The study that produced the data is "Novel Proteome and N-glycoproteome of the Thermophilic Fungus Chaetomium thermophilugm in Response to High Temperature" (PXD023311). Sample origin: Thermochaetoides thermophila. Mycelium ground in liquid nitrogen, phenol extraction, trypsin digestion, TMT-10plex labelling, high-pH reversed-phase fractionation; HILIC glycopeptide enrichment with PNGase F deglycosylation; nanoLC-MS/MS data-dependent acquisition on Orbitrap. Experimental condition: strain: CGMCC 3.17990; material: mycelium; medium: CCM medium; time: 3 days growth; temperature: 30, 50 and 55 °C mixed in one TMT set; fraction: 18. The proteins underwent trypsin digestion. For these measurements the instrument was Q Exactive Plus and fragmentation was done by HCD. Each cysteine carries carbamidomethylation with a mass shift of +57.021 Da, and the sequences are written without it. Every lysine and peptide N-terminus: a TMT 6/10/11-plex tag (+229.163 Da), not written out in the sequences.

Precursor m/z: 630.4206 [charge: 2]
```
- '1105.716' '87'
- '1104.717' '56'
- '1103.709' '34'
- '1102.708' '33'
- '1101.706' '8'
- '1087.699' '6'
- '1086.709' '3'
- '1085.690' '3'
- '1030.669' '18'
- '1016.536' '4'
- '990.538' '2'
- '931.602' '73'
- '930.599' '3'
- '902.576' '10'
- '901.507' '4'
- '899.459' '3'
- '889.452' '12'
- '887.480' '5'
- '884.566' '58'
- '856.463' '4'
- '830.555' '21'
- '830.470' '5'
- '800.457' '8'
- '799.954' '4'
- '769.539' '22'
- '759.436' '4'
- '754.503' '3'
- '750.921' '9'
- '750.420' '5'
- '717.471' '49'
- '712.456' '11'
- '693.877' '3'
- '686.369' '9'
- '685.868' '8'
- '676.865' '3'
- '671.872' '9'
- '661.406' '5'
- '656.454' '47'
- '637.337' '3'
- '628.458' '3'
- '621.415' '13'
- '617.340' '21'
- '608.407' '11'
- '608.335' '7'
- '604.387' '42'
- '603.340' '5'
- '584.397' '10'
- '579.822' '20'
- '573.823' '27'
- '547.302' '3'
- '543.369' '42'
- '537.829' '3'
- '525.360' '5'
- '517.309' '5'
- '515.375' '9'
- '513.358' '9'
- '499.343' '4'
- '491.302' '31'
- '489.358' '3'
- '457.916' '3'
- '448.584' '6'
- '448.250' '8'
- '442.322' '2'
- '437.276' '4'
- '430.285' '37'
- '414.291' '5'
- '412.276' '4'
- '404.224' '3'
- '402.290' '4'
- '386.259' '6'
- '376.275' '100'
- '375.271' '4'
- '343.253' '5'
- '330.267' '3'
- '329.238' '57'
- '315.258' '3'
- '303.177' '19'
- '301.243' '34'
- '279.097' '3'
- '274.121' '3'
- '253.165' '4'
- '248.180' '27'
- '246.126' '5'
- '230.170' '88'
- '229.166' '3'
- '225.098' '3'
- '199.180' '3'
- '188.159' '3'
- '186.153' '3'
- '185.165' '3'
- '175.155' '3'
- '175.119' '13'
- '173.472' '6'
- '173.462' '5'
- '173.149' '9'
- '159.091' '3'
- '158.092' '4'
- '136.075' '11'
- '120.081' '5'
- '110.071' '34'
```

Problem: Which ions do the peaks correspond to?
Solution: 376.275 -> y1 +K; 491.302 -> y2 +D; 604.387 -> y3 +L; 717.471 -> y4 +L; 830.555 -> y5 +I; 931.602 -> y6 +T; 329.238 -> b1 +V; 430.285 -> b2 +T; 543.369 -> b3 +I; 656.454 -> b4 +L; 769.539 -> b5 +L; 884.566 -> b6 +D; 412.276 -> b2-H2O; 525.360 -> b3-H2O; 301.243 -> a1; 402.290 -> a2; 515.375 -> a3; 628.458 -> a4; 621.415 -> precursor-H2O^2; 230.170 -> whole tag

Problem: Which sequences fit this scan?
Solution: VTILLDK, probability 99%